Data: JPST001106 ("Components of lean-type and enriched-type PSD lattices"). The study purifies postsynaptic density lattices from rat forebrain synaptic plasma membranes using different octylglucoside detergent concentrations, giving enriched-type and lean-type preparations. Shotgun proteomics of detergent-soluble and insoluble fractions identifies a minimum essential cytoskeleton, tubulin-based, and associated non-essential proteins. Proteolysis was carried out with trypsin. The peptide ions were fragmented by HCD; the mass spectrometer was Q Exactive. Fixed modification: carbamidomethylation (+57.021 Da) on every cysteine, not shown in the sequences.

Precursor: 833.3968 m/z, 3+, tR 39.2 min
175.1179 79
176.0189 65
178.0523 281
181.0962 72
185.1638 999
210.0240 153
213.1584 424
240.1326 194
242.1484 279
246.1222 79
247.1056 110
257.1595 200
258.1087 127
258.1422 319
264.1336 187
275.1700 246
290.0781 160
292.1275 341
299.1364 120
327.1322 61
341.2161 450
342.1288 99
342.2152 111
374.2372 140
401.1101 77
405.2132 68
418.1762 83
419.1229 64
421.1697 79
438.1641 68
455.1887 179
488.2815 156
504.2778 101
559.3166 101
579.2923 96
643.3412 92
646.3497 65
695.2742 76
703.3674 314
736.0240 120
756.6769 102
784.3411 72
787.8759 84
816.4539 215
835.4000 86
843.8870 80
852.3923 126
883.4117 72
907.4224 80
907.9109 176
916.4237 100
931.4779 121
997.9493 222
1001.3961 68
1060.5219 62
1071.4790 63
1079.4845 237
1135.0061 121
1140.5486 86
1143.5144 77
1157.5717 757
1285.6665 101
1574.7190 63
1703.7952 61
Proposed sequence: VLQYYQECEKPEDLGSANVQK [99%]
PTMs: only the fixed ones; Molecular formula: C108H168N28O38S; Theoretical neutral mass: 2497.1795 Da; Bond coverage: 17 of 20; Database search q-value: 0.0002; Observed mass: 2497.169 Da
Peak assignments: {"185.1638": "a2", "213.1584": "b2", "242.1484": "int LQ", "257.1595": "y2-H2O", "258.1087": "int QE", "258.1422": "y2-NH3", "264.1336": "int QY-CO", "275.1700": "y2", "290.0781": "int EC", "292.1275": "int QY", "299.1364": "int YY-CO", "327.1322": "int YY", "341.2161": "b3", "342.1288": "int PED", "374.2372": "y3", "401.1101": "int ECE-H2O", "405.2132": "int LQY", "418.1762": "int CEK", "419.1229": "int ECE", "421.1697": "int YQE", "455.1887": "int QYY", "488.2815": "y4", "504.2778": "b4", "559.3166": "y5", "579.2923": "y11(2+)", "643.3412": "y12(2+)", "646.3497": "y6", "703.3674": "y7", "787.8759": "y14(2+)", "816.4539": "y8", "843.8870": "y15-NH3(2+)", "852.3923": "y15(2+)", "907.4224": "b7-NH3", "907.9109": "y16-NH3(2+)", "916.4237": "y16(2+)", "931.4779": "y9", "997.9493": "y17(2+)", "1060.5219": "y10", "1079.4845": "y18(2+)", "1135.0061": "y19-NH3(2+)", "1140.5486": "y11-NH3", "1143.5144": "y19(2+)", "1157.5717": "y11", "1285.6665": "y12", "1703.7952": "y15"}